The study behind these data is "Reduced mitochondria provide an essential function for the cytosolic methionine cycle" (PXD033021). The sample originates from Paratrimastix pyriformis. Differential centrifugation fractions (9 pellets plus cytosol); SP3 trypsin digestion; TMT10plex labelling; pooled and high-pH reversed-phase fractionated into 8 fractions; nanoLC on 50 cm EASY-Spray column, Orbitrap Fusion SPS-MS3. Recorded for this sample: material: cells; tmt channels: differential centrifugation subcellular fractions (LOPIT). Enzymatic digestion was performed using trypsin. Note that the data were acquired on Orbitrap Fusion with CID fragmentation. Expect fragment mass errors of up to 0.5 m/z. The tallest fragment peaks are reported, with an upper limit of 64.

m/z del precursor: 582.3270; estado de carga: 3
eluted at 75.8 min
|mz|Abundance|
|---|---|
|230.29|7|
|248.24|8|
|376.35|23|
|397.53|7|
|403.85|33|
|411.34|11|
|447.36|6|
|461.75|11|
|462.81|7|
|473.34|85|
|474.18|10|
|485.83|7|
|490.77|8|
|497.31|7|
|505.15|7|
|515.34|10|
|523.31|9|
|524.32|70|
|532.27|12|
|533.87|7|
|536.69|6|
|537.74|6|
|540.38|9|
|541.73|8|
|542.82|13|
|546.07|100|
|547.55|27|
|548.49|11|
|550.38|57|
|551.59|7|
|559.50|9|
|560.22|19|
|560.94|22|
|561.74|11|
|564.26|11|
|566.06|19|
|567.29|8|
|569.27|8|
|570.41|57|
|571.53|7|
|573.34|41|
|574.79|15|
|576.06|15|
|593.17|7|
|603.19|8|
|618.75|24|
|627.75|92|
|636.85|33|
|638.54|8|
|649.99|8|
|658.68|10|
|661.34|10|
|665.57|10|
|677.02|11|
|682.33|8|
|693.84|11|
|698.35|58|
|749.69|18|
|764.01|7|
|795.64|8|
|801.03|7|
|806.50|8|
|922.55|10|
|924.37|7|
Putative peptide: [TMT6plex]-GQLVAPEC[Carbamidomethyl]TSPK[TMT6plex], 0.99
Modifications: a TMT 6/10/11-plex tag on the N-terminus, carbamidomethylation on C8 and a TMT 6/10/11-plex tag on K12
Chemical formula: C70[13C]8H131N17[15N]2O23S
Theoretical neutral mass: 1743.9595 Da
Intensity explained: 30%
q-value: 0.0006
Protein match: N-terminal acetyltransferase A complex auxiliary subunit NAA15 (PAPYR_9584, A0ABQ8UAQ7)
Measured neutral mass: 1743.959 Da
Cleavage: one end was not made by the enzyme
Fragment ions: y1 +K[TMT6plex] (376.35); y2 +P (473.34); y4 +TS (661.34); y5^2+ +C[Carbamidomethyl] (411.34); y7^2+ +PE (524.32); b5 (698.35); b6 +P (795.64); b7 +E (924.37); b8^2+ +C[Carbamidomethyl] (542.82); b10^2+ +TS (636.85); b8-H2O^2+ (533.87); y3 or y8^2+ (560.22); y2 isotope (474.18)